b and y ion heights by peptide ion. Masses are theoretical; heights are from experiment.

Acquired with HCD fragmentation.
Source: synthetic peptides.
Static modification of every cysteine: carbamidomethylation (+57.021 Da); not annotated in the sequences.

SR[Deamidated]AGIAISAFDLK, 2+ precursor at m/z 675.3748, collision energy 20
	147.1128   50 <y1>
	245.1244   590 <b2>
	260.1969   80 <y2>
	316.1616   420 <b3>
	373.1830   90 <b4>
	375.2238   70 <y3>
	486.2671   300 <b5>
	522.2922   110 <y4>
	553.3162   80 <y11(2+)>
	557.3042   100 <b6>
	593.3293   120 <y5>
	631.8588   30 <y12(2+)>
	670.3882   130 <b7>
	680.3614   500 <y6>
	757.4203   40 <b8>
	793.4454   400 <y7>
	828.4574   20 <b9>
	864.4825   1000 <y8>
	975.5258   20 <b10>
	977.5666   110 <y9>
	1034.5880   550 <y10>
	1090.5527   40 <b11>
	1105.6252   870 <y11>
	1203.6368   20 <b12>

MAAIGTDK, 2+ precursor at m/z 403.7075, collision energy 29
	147.1128   110 <y1>
	203.0849   480 <b2>
	262.1397   190 <y2>
	274.1220   240 <b3>
	363.1874   110 <y3>
	420.2089   560 <y4>
	533.2930   360 <y5>
	604.3301   1000 <y6>
	675.3672   970 <y7>

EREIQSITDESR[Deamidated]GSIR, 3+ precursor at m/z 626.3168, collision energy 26
	175.1190   120 <y1>
	286.1510   20 <b2>
	288.2030   100 <y2>
	295.1745   30 <y5(2+)>
	328.6718   80 <b5(2+)>
	338.6905   100 <y6(2+)>
	372.1878   290 <b6(2+)>
	375.2350   130 <y3>
	403.2118   30 <y7(2+)>
	428.7298   140 <b7(2+)>
	432.2565   1000 <y4>
	460.7253   50 <y8(2+)>
	479.2536   500 <b8(2+)>
	511.2491   240 <y9(2+)>
	528.2776   190 <b4>
	536.7671   110 <b9(2+)>
	567.7911   20 <y10(2+)>
	589.3416   240 <y5>
	601.2884   130 <b10(2+)>
	644.8044   70 <b11(2+)>
	656.3362   420 <b5>
	676.3737   520 <y6>
	743.3682   840 <b6>
	805.4163   270 <y7>
	856.4523   720 <b7>
	920.4432   430 <y8>
	957.5000   210 <b8>
	1021.4909   830 <y9>
	1072.5270   120 <b9>
	1134.5750   20 <y10>
	1201.5696   110 <b10>
	1221.6069   40 <y11>
	1288.6016   40 <b11>

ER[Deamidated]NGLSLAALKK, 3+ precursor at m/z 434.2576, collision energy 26
	147.1128   110 <y1>
	230.1681   70 <y4(2+)>
	265.6867   260 <y5(2+)>
	275.2078   140 <y2>
	287.1350   50 <b2>
	322.2287   180 <y6(2+)>
	329.6614   30 <b6(2+)>
	365.7447   720 <y7(2+)>
	388.2918   160 <y3>
	401.1779   20 <b3>
	421.7220   10 <b8(2+)>
	422.2867   120 <y8(2+)>
	450.7975   650 <y9(2+)>
	458.1994   110 <b4>
	459.3289   530 <y4>
	507.8189   900 <y10(2+)>
	530.3661   1000 <y5>
	571.2834   50 <b5>
	586.3615   30 <y11(2+)>
	643.4501   250 <y6>
	658.3155   100 <b6>
	730.4822   450 <y7>
	771.3995   30 <b7>
	843.5662   30 <y8>
	900.5877   10 <y9>

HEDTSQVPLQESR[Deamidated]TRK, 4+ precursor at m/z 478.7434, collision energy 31
	147.1128   160 <y1>
	267.1088   90 <b2>
	324.6930   10 <y5(2+)>
	349.6407   20 <b6(2+)>
	372.5438   140 <y9(3+)>
	382.1357   50 <b3>
	389.2143   10 <y6(2+)>
	453.2436   90 <y7(2+)>
	483.1834   130 <b4>
	509.7856   70 <y8(2+)>
	558.3120   1000 <y9(2+)>
	570.2155   110 <b5>
	607.8462   60 <y10(2+)>
	648.3787   60 <y5>
	698.2740   550 <b6>
	777.4213   110 <y6>
	797.3424   50 <b7>
	905.4799   190 <y7>
	1018.5640   50 <y8>
	1115.6167   20 <y9>

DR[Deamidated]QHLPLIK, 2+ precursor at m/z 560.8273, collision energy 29
	147.1128   730 <y1>
	260.1969   320 <y2>
	273.1194   180 <b2>
	360.7420   60 <y6(2+)>
	373.2809   60 <y3>
	374.6905   30 <b6(2+)>
	401.1779   70 <b3>
	424.7713   300 <y7(2+)>
	431.2325   80 <b7(2+)>
	470.3337   1000 <y4>
	487.7745   10 <b8(2+)>
	503.3138   140 <y8(2+)>
	538.2368   200 <b4>
	583.4178   350 <y5>
	651.3209   480 <b5>
	720.4767   530 <y6>
	748.3737   10 <b6>
	848.5353   590 <y7>
	861.4577   430 <b7>
	974.5418   220 <b8>

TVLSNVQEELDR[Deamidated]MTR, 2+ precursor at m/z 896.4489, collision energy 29
	175.1190   110 <y1>
	201.1234   1000 <b2>
	276.1666   180 <y2>
	314.2074   280 <b3>
	401.2395   100 <b4>
	407.2071   240 <y3>
	515.2824   110 <b5>
	564.2922   210 <y4>
	589.7772   50 <y9(2+)>
	614.3508   280 <b6>
	639.3113   20 <y10(2+)>
	679.3192   300 <y5>
	696.3328   20 <y11(2+)>
	739.8488   20 <y12(2+)>
	742.4094   40 <b7>
	792.4033   250 <y6>
	796.3909   150 <y13(2+)>
	871.4520   50 <b8>
	921.4459   350 <y7>
	1000.4946   20 <b9>
	1050.4884   540 <y8>
	1178.5470   970 <y9>
	1277.6155   290 <y10>
	1391.6583   180 <y11>
	1478.6904   340 <y12>
	1591.7744   110 <y13>

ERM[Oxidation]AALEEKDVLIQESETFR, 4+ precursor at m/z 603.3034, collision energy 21
	175.1190   10 <y1>
	320.1585   30 <y5(2+)>
	322.1874   40 <y2>
	384.6798   30 <y6(2+)>
	409.1973   10 <b7(2+)>
	423.2350   140 <y3>
	448.7090   190 <y7(2+)>
	467.9062   30 <b12(3+)>
	505.2511   50 <y8(2+)>
	505.6010   80 <b13(3+)>
	548.2872   100 <b14(3+)>
	552.2776   140 <y4>
	575.2606   40 <b5>
	591.3013   120 <b15(3+)>
	595.2795   20 <b10(2+)>
	620.3120   30 <b16(3+)>
	639.3097   340 <y5>
	644.8137   200 <b11(2+)>
	663.3262   10 <b17(3+)>
	688.3447   50 <b6>
	701.3558   1000 <b12(2+)>
	757.8978   610 <b13(2+)>
	768.3522   400 <y6>
	797.4096   10 <y13(2+)>
	817.3873   10 <b7>
	821.9271   210 <b14(2+)>
	886.4484   60 <b15(2+)>
	896.4108   160 <y7>
	946.4299   10 <b8>

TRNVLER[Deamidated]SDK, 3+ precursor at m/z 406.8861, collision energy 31
	147.1128   140 <y1>
	186.6031   10 <b3(2+)>
	236.1373   30 <b4(2+)>
	258.1561   60 <b2>
	262.1397   120 <y2>
	349.1718   410 <y3>
	372.1990   520 <b3>
	471.2674   1000 <b4>
	506.2569   60 <y4>
	536.7727   20 <b9(2+)>
	584.3515   160 <b5>
	635.2995   140 <y5>
	713.3940   50 <b6>
	748.3835   20 <y6>

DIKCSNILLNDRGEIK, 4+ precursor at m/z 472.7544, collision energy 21
	147.1128   10 <y1>
	229.1183   60 <b2>
	260.1969   50 <y2>
	315.5102   10 <y8(3+)>
	353.2049   40 <y9(3+)>
	359.6631   60 <b6(2+)>
	390.8995   30 <y10(3+)>
	416.2051   100 <b7(2+)>
	472.7616   1000 <y8(2+)>
	529.3036   780 <y9(2+)>
	553.9664   340 <y14(3+)>
	585.8457   170 <y10(2+)>
	604.2759   20 <b5>
	642.8671   20 <y11(2+)>
	718.3188   160 <b6>
	831.4029   60 <b7>

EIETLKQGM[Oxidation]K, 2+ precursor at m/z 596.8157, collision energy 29
	147.1128   360 <y1>
	243.1339   540 <b2>
	294.1482   40 <y2>
	351.1697   210 <y3>
	372.1765   210 <b3>
	411.2311   290 <y7(2+)>
	473.2242   180 <b4>
	475.7524   820 <y8(2+)>
	479.2282   270 <y4>
	532.2944   380 <y9(2+)>
	586.3083   60 <b5>
	607.3232   560 <y5>
	720.4073   340 <y6>
	821.4550   660 <y7>
	842.4618   50 <b7>
	950.4976   1000 <y8>

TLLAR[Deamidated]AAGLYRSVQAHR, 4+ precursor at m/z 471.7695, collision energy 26
	175.1190   40 <y1>
	215.1390   400 <b2>
	278.6763   20 <b5(2+)>
	312.1779   10 <y2>
	314.1949   40 <b6(2+)>
	328.2231   90 <b3>
	377.2123   10 <y9(3+)>
	383.2150   40 <y3>
	396.2195   80 <y10(3+)>
	399.2602   50 <b4>
	419.8985   50 <y11(3+)>
	427.2412   20 <y7(2+)>
	443.5776   110 <y12(3+)>
	495.9393   50 <y13(3+)>
	508.7729   220 <y8(2+)>
	511.2736   40 <y4>
	519.6183   70 <y14(3+)>
	556.3453   30 <b5>
	557.3130   140 <y15(3+)>
	565.3149   110 <y9(2+)>
	593.8256   920 <y10(2+)>
	627.3824   20 <b6>
	629.3442   630 <y11(2+)>
	664.8627   1000 <y12(2+)>
	743.4053   150 <y13(2+)>
	778.9238   80 <y14(2+)>